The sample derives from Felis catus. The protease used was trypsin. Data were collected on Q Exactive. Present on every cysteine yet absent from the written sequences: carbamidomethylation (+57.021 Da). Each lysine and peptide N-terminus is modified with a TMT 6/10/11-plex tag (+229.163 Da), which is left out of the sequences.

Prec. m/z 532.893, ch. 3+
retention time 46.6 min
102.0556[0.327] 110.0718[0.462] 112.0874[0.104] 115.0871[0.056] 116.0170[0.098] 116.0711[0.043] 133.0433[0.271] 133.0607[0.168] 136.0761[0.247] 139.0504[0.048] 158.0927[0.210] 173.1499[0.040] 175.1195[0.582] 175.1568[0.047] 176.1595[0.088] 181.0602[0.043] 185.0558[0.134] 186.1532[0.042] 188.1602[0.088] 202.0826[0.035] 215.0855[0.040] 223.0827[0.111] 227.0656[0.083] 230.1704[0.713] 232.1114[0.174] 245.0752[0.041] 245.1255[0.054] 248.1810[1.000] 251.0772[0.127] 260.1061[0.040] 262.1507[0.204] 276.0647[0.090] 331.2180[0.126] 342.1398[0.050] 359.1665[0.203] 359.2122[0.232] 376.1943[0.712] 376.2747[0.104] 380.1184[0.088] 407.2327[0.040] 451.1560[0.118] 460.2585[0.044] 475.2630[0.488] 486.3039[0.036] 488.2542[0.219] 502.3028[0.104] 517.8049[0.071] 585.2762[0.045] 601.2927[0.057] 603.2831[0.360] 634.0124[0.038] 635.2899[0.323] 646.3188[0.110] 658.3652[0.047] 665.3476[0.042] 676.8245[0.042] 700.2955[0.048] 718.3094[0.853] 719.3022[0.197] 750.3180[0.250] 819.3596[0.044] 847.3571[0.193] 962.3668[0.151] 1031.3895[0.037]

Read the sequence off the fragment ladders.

Precursor (3+) at m/z 532.893: neutral mass 1595.657 Da.

y ladder from the C-terminus, baseline water + proton = 19.018:
y1 175.1195: +156.1017 = R
y2 262.1507: +87.0312 = S
y3 376.1943: +114.0436 = N
y4 475.2630: +99.0687 = V
y5 635.2899: +160.0269 = C(+57.02)
y6 750.3180: +115.0281 = D
Delta (MH+ - last y): 846.35 = a gap that this step does not resolve

The b series goes from the N-terminus, and its starting value is a proton (1.007):
b1 359.2122: +358.2049 = E with the terminal +229.16
b2 488.2542: +129.0420 = E
b3 603.2831: +115.0289 = D
b4 718.3094: +115.0263 = D
b5 847.3571: +129.0477 = E
b6 962.3668: +115.0097 = D

The matched peptide is EEDDEDCVNSR, calculated mass 1595.657 Da.

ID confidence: 99%
Fragment ions: 175.1195 is y1 | 262.1507 is y2 | 376.1943 is y3 | 475.2630 is y4 | 635.2899 is y5 | 750.3180 is y6 | 359.2122 is b1 | 488.2542 is b2 | 603.2831 is b3 | 718.3094 is b4 | 847.3571 is b5 | 962.3668 is b6 | 158.0927 is y1-NH3 | 245.1255 is y2-NH3 | 359.1665 is y3-NH3 | 585.2762 is b3-H2O | 700.2955 is b4-H2O | 331.2180 is a1 | 460.2585 is a2 | 819.3596 is a5 | 202.0826 is internal-NS | 227.0656 is internal-ED-H2O | 232.1114 is internal-CV-CO | 245.0752 is internal-ED | 260.1061 is internal-CV | 276.0647 is internal-DC | 102.0556 is E immonium | 112.0874 is R-NH3 immonium | 133.0433 is C(cam) immonium | 230.1704 is intact tag